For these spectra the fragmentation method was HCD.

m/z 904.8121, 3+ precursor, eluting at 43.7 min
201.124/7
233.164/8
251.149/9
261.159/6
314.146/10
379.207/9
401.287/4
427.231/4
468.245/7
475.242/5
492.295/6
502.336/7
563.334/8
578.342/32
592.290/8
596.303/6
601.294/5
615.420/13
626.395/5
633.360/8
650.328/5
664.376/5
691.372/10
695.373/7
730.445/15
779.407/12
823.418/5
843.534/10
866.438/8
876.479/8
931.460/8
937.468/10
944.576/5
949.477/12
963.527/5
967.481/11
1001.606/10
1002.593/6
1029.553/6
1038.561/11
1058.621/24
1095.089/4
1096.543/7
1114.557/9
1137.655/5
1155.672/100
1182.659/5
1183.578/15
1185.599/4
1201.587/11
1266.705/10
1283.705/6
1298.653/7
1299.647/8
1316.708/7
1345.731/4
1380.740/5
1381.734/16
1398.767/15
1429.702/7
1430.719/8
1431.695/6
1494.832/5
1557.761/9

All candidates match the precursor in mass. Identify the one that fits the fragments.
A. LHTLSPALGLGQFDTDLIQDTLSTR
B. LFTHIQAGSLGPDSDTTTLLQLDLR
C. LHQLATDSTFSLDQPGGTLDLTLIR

(C)
Per candidate, the matched b and y ions number 1 for A, 1 for B and 24 for C.

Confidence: very strong, 99%
Identified fragments:
  1155.672 y11
  578.342 y11²⁺
  1058.621 y10
  1381.734 y13-NH3
  1183.578 b11-H2O
  1398.767 y13
  730.445 y6
  615.420 y5
  949.477 b9-H2O
  779.407 b7
  967.481 b9
  1201.587 b11
  1001.606 y9
  1266.705 y12-NH3
  843.534 y7
  691.372 y13-NH3²⁺
  251.149 b2
  379.207 b3
  1114.557 b10
  1557.761 b14
  563.334 b5
  633.360 y12-H2O²⁺
  866.438 b8
  592.290 b11-H2O²⁺
  1429.702 b13
  201.124 int. SL
  1096.543 b10-H2O
  502.336 y4
  492.295 b4
  664.376 b6
  475.242 b9-H2O²⁺
  601.294 b11²⁺
  1137.655 y11-H2O
  1494.832 y14-NH3
  944.576 y8
  1380.740 y13-H2O
  401.287 y3